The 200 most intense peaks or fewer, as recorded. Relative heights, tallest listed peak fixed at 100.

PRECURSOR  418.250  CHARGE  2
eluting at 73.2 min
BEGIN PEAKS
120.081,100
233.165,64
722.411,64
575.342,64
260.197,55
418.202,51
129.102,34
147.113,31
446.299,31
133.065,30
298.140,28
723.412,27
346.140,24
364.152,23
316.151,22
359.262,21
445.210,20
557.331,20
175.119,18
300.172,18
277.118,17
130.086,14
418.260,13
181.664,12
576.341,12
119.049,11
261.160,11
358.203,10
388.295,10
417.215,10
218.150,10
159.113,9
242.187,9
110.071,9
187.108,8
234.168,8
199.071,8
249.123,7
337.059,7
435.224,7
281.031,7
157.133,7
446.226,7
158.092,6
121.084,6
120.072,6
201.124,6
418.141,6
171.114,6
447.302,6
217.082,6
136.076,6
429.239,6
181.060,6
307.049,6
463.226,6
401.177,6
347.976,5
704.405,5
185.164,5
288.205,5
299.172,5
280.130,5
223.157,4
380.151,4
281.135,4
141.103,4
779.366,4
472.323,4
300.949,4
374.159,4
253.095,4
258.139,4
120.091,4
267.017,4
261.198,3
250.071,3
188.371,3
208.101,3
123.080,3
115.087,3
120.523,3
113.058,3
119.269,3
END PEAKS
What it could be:
  LFESVLK (firm, 99%)
Elemental formula: C40H66N8O11
Calculated monoisotopic mass: 834.4851 Da
Share of listed intensity explained: 64%
From protein: 3 beta-hydroxysteroid dehydrogenase/Delta 5-->4-isomerase (Rv1106c, P9WQP7)
Location: 200-206
Observed mass: 834.485 Da
Order not shown by the fragments: none
Matched peaks: 120.081 = imm(F), 233.165 = a2, 722.411 = y6, 575.342 = y5, 260.197 = y2, 129.102 = y1-H2O, 147.113 = y1, 446.299 = y4, 298.140 = int(ESV-H2O), 723.412 = y6 isotope, 346.140 = int(FES-H2O), 364.152 = int(FES), 316.151 = int(ESV), 359.262 = y3, 557.331 = y5-H2O, 277.118 = int(FE), 130.086 = y1-NH3, 576.341 = y5 isotope, 261.160 = b2, 159.113 = int(SV-CO), 242.187 = y2-H2O, 187.108 = int(SV), 234.168 = a2 isotope, 199.071 = int(ES-H2O), 249.123 = int(FE-CO), 121.084 = imm(F) isotope, 447.302 = y4 isotope, 217.082 = int(ES), 704.405 = y6-H2O, 261.198 = y2 isotope

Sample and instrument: Taxon: Mycobacterium tuberculosis H37Rv. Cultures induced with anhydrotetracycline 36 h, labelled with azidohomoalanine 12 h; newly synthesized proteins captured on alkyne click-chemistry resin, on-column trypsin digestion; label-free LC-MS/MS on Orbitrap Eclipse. The peptides come from proteins digested with trypsin. Source instrument: Orbitrap Eclipse.